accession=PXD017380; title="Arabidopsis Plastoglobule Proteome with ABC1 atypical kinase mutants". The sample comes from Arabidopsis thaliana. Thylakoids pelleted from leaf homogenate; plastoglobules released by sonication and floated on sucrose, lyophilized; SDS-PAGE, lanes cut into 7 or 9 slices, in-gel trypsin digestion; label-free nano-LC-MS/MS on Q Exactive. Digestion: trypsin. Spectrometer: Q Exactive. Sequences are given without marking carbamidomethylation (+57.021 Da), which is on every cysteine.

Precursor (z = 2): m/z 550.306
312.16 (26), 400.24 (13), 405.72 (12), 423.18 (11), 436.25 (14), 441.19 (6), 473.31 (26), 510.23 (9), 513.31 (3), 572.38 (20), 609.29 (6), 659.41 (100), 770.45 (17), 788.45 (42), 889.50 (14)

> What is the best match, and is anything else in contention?
#1 (pyro)-QVTESVNVLK - 99%

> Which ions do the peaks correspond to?
473.31 y4, 572.38 y5, 659.41 y6, 788.45 y7, 889.50 y8, 441.19 b4, 770.45 y7-H2O, 436.25 y8-H2O++, 609.29 b6-H2O